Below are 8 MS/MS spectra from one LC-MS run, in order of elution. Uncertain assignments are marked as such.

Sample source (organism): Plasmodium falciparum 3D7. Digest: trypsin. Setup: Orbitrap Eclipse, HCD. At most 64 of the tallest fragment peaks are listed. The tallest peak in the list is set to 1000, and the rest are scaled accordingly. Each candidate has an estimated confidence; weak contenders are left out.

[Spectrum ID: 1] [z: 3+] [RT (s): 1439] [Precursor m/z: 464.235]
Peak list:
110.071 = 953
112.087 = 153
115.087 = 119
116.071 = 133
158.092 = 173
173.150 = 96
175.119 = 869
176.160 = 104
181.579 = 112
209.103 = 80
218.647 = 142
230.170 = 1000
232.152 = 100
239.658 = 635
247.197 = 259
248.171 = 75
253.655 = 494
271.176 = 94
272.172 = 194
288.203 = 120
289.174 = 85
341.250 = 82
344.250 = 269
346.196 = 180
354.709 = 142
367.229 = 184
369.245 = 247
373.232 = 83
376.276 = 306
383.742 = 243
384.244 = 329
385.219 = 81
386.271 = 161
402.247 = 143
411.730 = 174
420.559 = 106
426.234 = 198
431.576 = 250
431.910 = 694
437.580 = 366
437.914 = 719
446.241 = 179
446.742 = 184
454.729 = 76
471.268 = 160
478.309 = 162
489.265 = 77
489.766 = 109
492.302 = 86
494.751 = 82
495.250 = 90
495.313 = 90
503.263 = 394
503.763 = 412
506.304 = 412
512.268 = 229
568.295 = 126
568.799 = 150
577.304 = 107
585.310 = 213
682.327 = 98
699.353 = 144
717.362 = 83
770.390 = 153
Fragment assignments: 175.119 is y1, 288.203 is y2, 402.247 is y3, 386.271 is b1, 354.709 is b4++, 411.730 is b5++, 158.092 is y1-NH3, 271.176 is y2-NH3, 385.219 is y3-NH3, 471.268 is y4-H3PO4, 585.310 is y5-H3PO4, 699.353 is y6-H3PO4, 770.390 is y7-H3PO4, 506.304 is b2-NH3, 253.655 is b2-NH3++, 289.174 is b3-NH3++, 346.196 is b4-NH3++, 446.241 is b6-H3PO4++, 503.263 is b7-H3PO4++, 431.576 is parent-H3PO4+++, 110.071 is immonium H, 112.087 is immonium R-NH3, 230.170 is intact tag, 446.742 is b6-H3PO4++ isotope, 503.763 is b7-H3PO4++ isotope
Candidate peptides:
* [+229.1629]-RHANNS[+79.9663]NIR (0.99)

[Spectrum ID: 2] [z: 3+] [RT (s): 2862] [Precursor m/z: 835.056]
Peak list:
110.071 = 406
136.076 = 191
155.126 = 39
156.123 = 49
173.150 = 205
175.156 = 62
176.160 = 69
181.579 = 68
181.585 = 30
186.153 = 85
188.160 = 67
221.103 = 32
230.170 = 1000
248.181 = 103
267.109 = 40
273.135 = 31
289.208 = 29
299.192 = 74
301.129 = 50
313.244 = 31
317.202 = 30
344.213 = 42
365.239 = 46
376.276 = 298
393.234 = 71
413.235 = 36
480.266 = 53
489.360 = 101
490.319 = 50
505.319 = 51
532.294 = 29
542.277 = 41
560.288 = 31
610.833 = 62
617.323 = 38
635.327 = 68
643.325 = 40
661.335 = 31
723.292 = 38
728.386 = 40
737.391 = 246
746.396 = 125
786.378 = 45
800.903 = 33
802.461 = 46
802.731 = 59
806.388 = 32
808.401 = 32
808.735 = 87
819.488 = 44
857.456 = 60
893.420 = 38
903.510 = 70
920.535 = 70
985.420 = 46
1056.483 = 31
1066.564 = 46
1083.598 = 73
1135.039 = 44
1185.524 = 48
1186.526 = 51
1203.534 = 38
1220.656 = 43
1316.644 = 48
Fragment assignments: 376.276 is y1, 819.488 is y5, 920.535 is y6, 1083.598 is y7, 1220.656 is y8, 610.833 is y8++, 317.202 is b1, 560.288 is b3, 661.335 is b4, 802.461 is y5-NH3, 903.510 is y6-NH3, 1066.564 is y7-NH3, 413.235 is b2-H2O, 542.277 is b3-H2O, 643.325 is b4-H2O, 806.388 is b5-H2O, 893.420 is b6-H3PO4, 1056.483 is b7-H3PO4, 1185.524 is b8-H3PO4, 289.208 is a1, 532.294 is a3, 110.071 is immonium H, 136.076 is immonium Y, 230.170 is intact tag, 1186.526 is b8-H3PO4 isotope
Candidate peptides:
* [+229.1629]-SNETYS[+79.9663]YEHYTGTERK[+229.1629] (0.50)
* [+229.1629]-S[+79.9663]NETYSYEHYTGTERK[+229.1629] (0.30)
* [+229.1629]-SNET[+79.9663]YSYEHYTGTERK[+229.1629] (0.15)

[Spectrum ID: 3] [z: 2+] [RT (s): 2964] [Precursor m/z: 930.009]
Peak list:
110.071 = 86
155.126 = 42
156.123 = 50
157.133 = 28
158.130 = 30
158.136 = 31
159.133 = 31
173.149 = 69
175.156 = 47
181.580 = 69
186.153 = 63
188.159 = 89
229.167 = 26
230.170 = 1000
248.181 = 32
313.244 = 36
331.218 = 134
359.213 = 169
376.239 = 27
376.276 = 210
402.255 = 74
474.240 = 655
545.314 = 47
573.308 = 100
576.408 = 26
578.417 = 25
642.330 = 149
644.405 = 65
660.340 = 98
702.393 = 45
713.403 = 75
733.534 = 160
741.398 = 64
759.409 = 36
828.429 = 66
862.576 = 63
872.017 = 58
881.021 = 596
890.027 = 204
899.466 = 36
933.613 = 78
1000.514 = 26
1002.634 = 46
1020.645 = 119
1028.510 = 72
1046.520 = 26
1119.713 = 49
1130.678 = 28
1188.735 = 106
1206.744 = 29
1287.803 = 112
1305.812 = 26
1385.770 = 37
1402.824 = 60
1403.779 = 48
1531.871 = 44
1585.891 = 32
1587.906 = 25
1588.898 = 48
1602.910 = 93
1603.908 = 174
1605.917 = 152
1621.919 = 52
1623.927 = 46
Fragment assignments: 376.276 is y1, 733.534 is y2, 862.576 is y3, 933.613 is y4, 1385.770 is y8, 359.213 is b1, 474.240 is b2, 573.308 is b3, 660.340 is b4, 759.409 is b5, 1002.634 is y5-H3PO4, 1188.735 is y7-H3PO4, 1287.803 is y8-H3PO4, 644.405 is y8-H3PO4++, 1402.824 is y9-H3PO4, 642.330 is b4-H2O, 741.398 is b5-H2O, 828.429 is b6-H3PO4, 899.466 is b7-H3PO4, 1028.510 is b8-H3PO4, 331.218 is a1, 545.314 is a3, 881.021 is parent-H3PO4++, 230.170 is intact tag
Candidate peptides:
* [+229.1629]-EDVSVS[+79.9663]AEK[+229.1629]K[+229.1629] (0.60)
* [+229.1629]-EDVS[+79.9663]VSAEK[+229.1629]K[+229.1629] (0.40)

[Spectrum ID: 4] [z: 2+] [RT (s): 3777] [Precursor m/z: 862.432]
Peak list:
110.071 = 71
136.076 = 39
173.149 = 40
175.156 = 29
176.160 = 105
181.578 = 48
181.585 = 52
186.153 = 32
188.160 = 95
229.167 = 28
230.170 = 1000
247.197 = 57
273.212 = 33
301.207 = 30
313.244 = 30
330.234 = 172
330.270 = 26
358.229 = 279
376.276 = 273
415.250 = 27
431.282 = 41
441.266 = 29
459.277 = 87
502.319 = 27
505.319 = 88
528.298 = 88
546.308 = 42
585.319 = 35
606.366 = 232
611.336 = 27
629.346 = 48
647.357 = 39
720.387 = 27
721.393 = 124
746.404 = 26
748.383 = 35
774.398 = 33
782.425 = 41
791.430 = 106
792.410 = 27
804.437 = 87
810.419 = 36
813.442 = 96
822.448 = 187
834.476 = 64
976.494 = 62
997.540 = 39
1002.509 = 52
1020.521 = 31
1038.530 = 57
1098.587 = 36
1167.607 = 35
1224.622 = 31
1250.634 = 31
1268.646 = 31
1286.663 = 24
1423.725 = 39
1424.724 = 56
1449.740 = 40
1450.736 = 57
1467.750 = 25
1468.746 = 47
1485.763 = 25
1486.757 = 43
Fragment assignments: 376.276 is y1, 505.319 is y2, 606.366 is y3, 721.393 is y4, 834.476 is y5, 997.540 is y6, 1098.587 is y7, 358.229 is b1, 459.277 is b2, 1167.607 is y8-H3PO4, 1268.646 is y9-H3PO4, 441.266 is b2-H2O, 528.298 is b3-H3PO4, 629.346 is b4-H3PO4, 792.410 is b5-H3PO4, 1020.521 is b7-H3PO4, 330.234 is a1, 431.282 is a2, 813.442 is parent-H3PO4++, 136.076 is immonium Y, 230.170 is intact tag
Candidate peptides:
* [+229.1629]-QTS[+79.9663]TYIDTEK[+229.1629] (0.55)
* [+229.1629]-QTST[+79.9663]YIDTEK[+229.1629] (0.40)

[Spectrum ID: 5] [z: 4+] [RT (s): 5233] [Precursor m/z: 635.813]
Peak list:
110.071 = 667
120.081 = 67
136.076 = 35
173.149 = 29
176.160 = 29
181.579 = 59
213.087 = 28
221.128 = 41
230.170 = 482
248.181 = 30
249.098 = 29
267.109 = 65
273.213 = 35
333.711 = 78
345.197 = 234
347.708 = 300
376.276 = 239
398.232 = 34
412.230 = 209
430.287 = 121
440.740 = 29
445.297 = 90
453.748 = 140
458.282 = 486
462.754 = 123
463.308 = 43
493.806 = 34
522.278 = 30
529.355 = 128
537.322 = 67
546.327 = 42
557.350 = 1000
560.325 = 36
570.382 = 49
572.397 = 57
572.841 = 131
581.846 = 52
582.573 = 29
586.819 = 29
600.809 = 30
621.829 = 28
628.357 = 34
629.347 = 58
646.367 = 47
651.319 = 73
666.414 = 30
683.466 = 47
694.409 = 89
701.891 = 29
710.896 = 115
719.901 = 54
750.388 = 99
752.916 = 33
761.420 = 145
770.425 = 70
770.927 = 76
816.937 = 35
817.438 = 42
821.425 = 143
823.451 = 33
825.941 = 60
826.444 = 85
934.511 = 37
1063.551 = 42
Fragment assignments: 376.276 is y1, 463.308 is y2, 345.197 is b1, 458.282 is b2, 557.350 is b3, 694.409 is b4, 347.708 is b4++, 823.451 is b5, 412.230 is b5++, 445.297 is y2-H2O, 560.325 is y3-H2O, 546.327 is y6-H3PO4++, 581.846 is y7-H3PO4++, 621.829 is y7-H2O++, 646.367 is y8-H3PO4++, 719.901 is y9-H3PO4++, 453.748 is b6-H3PO4++, 430.287 is a2, 529.355 is a3, 666.414 is a4, 249.098 is int HE-H2O, 267.109 is int HE, 110.071 is immonium H, 120.081 is immonium F, 230.170 is intact tag
Candidate peptides:
* [+229.1629]-DLVHET[+79.9663]FEASK[+229.1629]S[+79.9663]DSK[+229.1629] (0.55)
* [+229.1629]-DLVHET[+79.9663]FEAS[+79.9663]K[+229.1629]SDSK[+229.1629] (0.30)
* [+229.1629]-DLVHET[+79.9663]FEASK[+229.1629]SDS[+79.9663]K[+229.1629] (0.10)

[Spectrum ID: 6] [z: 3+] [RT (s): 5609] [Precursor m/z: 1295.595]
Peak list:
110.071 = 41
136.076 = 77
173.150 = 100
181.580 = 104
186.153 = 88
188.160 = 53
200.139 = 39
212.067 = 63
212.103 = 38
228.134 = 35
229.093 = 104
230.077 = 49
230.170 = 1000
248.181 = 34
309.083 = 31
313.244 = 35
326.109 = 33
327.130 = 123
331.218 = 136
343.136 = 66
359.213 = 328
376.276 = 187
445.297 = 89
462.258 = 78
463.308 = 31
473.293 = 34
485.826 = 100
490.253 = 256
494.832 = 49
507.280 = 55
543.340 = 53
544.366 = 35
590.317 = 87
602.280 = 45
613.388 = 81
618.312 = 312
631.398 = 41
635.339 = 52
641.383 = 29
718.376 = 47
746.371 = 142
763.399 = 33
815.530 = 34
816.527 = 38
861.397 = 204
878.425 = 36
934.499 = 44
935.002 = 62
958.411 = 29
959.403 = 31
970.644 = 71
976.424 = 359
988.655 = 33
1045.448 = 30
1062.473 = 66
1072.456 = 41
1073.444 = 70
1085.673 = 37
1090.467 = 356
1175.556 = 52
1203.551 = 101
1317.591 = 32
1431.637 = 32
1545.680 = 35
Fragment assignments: 376.276 is y1, 463.308 is y2, 359.213 is b1, 490.253 is b2, 618.312 is b3, 746.371 is b4, 861.397 is b5, 976.424 is b6, 1090.467 is b7, 1203.551 is b8, 1317.591 is b9, 1431.637 is b10, 1545.680 is b11, 445.297 is y2-H2O, 544.366 is y3-H2O, 631.398 is y4-H3PO4, 988.655 is y5-H3PO4, 494.832 is y5-H3PO4++, 878.425 is y11-NH3++, 958.411 is b6-H2O, 959.403 is b6-NH3, 1072.456 is b7-H2O, 1073.444 is b7-NH3, 331.218 is a1, 462.258 is a2, 590.317 is a3, 718.376 is a4, 1062.473 is a7, 1175.556 is a8, 200.139 is int NI-CO, 212.103 is int PN, 228.134 is int NI, 229.093 is int NN, 230.077 is int DN, 327.130 is int PND, 343.136 is int NNN, 473.293 is int DK[+229.1629], 136.076 is immonium Y, 230.170 is intact tag
Candidate peptides:
* [+229.1629]-EMQQDDNINNNIY[+79.9663]PNDLNNDDK[+229.1629]S[+79.9663]VSK[+229.1629] (0.50)
* [+229.1629]-EMQQDDNINNNIY[+79.9663]PNDLNNDDK[+229.1629]SVS[+79.9663]K[+229.1629] (0.45)

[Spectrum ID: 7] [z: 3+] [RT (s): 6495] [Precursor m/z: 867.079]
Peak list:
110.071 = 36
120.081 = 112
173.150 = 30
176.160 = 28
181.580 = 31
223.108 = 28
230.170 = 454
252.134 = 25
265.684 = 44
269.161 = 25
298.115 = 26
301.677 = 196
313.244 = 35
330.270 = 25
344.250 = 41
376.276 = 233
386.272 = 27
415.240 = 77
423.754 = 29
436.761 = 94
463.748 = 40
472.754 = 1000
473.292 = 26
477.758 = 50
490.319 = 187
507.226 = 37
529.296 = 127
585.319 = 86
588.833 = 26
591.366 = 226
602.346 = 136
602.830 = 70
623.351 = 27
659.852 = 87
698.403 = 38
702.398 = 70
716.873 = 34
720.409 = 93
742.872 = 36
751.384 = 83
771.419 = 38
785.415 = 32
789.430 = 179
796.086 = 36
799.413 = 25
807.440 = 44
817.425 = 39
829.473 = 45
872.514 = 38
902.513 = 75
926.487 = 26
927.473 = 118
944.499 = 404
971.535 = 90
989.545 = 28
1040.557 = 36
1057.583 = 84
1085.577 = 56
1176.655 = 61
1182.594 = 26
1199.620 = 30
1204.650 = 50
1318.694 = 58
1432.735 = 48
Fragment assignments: 376.276 is y1, 490.319 is y2, 591.366 is y3, 720.409 is y4, 386.272 is b1, 602.346 is b3, 301.677 is b3++, 829.473 is b5, 415.240 is b5++, 944.499 is b6, 472.754 is b6++, 1057.583 is b7, 529.296 is b7++, 1204.650 is b8, 602.830 is b8++, 1318.694 is b9, 659.852 is b9++, 1432.735 is b10, 716.873 is b10++, 473.292 is y2-NH3, 702.398 is y4-H2O, 789.430 is y5-H3PO4, 902.513 is y6-H3PO4, 585.319 is b3-NH3, 698.403 is b4-NH3, 926.487 is b6-H2O, 927.473 is b6-NH3, 463.748 is b6-H2O++, 1040.557 is b7-NH3, 751.384 is b11-H3PO4++, 1176.655 is a8, 120.081 is immonium F, 230.170 is intact tag
Candidate peptides:
* [+229.1629]-RTDINDIFNNS[+79.9663]LS[+79.9663]ETNK[+229.1629] (0.99)

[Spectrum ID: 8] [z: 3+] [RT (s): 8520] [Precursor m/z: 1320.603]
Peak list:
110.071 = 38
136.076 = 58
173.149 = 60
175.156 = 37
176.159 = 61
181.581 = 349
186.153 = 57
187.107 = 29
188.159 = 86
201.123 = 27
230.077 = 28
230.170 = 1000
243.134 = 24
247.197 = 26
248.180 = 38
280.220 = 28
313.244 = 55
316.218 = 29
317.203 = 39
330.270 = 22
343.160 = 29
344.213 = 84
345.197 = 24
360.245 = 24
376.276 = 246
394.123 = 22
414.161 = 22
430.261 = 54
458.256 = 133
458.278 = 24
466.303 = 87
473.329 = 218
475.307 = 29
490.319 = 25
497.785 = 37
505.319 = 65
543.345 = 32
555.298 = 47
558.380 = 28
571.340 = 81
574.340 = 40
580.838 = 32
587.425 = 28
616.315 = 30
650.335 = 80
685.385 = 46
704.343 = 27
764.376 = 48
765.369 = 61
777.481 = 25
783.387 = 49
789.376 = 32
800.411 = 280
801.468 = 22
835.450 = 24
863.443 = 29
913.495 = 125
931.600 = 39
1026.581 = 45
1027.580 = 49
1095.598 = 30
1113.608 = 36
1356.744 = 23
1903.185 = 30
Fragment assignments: 376.276 is y1, 505.319 is y2, 344.213 is b1, 458.256 is b2, 571.340 is b3, 685.385 is b4, 800.411 is b5, 913.495 is b6, 1026.581 is b7, 1113.608 is b8, 574.340 is y3-H3PO4, 931.600 is y4-H3PO4, 466.303 is y4-H3PO4++, 580.838 is y6-H3PO4++, 783.387 is b5-NH3, 1095.598 is b8-H2O, 316.218 is a1, 430.261 is a2, 543.345 is a3, 343.160 is int LND, 394.123 is int YDD, 136.076 is immonium Y, 230.170 is intact tag, 1027.580 is b7 isotope
Candidate peptides:
* [+229.1629]-NNLNDLLSLEYDDVDVDS[+79.9663]NEDNDK[+229.1629]S[+79.9663]EK[+229.1629] (0.55)
* [+229.1629]-NNLNDLLSLEY[+79.9663]DDVDVDSNEDNDK[+229.1629]S[+79.9663]EK[+229.1629] (0.40)